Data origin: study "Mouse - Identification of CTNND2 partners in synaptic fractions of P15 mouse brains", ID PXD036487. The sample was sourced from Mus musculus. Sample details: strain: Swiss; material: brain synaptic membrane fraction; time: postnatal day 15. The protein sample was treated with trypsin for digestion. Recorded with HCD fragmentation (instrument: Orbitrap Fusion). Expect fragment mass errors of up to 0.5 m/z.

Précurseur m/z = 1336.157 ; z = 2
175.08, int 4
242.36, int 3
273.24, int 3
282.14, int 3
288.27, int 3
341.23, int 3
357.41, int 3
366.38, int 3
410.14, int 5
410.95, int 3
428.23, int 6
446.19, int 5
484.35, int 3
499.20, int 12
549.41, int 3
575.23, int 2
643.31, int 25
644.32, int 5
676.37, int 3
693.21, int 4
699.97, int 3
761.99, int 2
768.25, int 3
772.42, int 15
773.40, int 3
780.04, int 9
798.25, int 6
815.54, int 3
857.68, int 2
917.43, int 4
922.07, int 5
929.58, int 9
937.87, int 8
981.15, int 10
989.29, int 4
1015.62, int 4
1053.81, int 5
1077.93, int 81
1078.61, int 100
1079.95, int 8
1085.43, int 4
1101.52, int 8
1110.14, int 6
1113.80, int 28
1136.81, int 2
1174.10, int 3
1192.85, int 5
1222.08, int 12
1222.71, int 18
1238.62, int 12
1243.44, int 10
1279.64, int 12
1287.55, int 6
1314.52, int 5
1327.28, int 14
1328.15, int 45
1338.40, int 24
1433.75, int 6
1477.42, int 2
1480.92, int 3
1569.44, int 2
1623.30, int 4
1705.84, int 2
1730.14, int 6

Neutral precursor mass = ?
Mass (neutral) 2670.299 Da, computed as (m/z − 1.00728) × 2.

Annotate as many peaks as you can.
- 175.08: y1
- 643.31: y6
- 772.42: y7
- 1101.52: y10
- 1238.62: y11
- 1705.84: y15
- 981.15: y18++
- 1077.93: y20++
- 1113.80: y21++
- 1243.44: y24++
- 446.19: b5
- 798.25: b9
- 1433.75: b15
- 428.23: b5-H2O
- 499.20: b6-H2O
- 693.21: b8-H2O
- 1287.55: b14-H2O
- 1327.28: p-H2O++
- 644.32: y6 isotope
- 773.40: y7 isotope

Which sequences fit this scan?
* SVTSAAPPSPATTHQHSLEEPSNGIR [high, 99%]